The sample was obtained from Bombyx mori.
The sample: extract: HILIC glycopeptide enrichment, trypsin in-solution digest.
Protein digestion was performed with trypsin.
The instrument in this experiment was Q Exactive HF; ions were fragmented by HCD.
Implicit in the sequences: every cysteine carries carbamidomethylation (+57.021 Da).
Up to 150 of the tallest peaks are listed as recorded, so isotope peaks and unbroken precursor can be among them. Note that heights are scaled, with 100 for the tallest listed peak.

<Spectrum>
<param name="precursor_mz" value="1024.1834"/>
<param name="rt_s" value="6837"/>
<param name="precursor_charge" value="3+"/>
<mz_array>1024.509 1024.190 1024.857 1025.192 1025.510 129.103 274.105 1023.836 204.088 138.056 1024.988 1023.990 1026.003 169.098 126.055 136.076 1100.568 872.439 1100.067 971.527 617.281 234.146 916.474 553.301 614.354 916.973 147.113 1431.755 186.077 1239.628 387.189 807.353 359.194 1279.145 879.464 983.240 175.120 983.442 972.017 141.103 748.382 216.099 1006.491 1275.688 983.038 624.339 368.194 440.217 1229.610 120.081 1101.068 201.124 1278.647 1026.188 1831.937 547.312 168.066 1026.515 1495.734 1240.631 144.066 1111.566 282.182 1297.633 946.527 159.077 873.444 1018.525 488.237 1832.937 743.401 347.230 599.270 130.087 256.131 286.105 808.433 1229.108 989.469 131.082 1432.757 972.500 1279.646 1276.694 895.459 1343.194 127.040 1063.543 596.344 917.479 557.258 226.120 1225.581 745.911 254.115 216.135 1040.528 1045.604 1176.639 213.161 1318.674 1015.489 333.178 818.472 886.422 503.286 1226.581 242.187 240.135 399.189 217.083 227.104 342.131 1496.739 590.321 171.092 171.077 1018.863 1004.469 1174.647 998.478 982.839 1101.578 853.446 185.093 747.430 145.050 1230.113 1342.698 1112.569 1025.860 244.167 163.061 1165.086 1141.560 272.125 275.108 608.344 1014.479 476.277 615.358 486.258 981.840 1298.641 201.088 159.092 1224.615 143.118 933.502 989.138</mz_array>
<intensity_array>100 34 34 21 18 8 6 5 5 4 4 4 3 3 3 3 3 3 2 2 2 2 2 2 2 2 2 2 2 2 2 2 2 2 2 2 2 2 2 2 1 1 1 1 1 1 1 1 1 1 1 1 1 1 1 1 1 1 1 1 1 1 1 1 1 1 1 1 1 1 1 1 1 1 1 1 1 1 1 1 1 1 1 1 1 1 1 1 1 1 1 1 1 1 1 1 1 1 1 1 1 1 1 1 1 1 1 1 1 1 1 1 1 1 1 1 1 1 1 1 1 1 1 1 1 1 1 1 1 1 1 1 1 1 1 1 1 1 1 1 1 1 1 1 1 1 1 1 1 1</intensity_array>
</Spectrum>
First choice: SADIKVEEPAAQPEDSKTEVQATVAEISK (secure, 99%)
Modifications: none | Calculated mass: 3069.5354 Da | Precursor error: -2.3 ppm | Explained intensity: 29% | Bonds covered: 22 of 28 | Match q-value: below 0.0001
Fragment assignments: 1024.190 is precursor 3+, 129.103 is y1-H2O, 274.105 is b3, 1100.568 is y21 2+ isotope, 872.439 is b8, 1100.067 is y21 2+, 234.146 is y2, 916.474 is y17 2+, 614.354 is b6, 916.973 is y17 2+ isotope, 147.113 is y1, 1239.628 is b12, 387.189 is b4, 359.194 is a4, 1279.145 is y24 2+ isotope, 1275.688 is y12, 368.194 is internal-PAAQ, 1229.610 is y23 2+ isotope, 1101.068 is y21 2+ 2nd isotope, 1278.647 is y24 2+, 1831.937 is y17, 547.312 is y5, 1240.631 is b12 isotope, 1111.566 is b11, 946.527 is y9, 159.077 is b2, 873.444 is b8 isotope, 1018.525 is precursor-NH3 3+, 1832.937 is y17 isotope, 743.401 is b7, 347.230 is y3, 130.087 is y1-NH3, 1229.108 is y23 2+, 131.082 is a2, 1279.646 is y24 2+ 2nd isotope, 1276.694 is y12 isotope, 1343.194 is y25 2+ isotope, 596.344 is b6-H2O, 917.479 is y17 2+ 2nd isotope, 557.258 is internal-PEDSK, 745.911 is y14 2+, 216.135 is y2-H2O, 1040.528 is b10, 1045.604 is y10, 1318.674 is b13-H2O, 818.472 is y8, 240.135 is internal-PAA, 342.131 is internal-PED, 1018.863 is precursor-NH3 3+ isotope, 1174.647 is y11, 1101.578 is y21 2+ 3rd isotope, 747.430 is y7, 1230.113 is y23 2+ 2nd isotope, 1342.698 is y25 2+, 1112.569 is b11 isotope, 275.108 is b3 isotope, 476.277 is y4, 615.358 is b6 isotope, 486.258 is internal-KVEE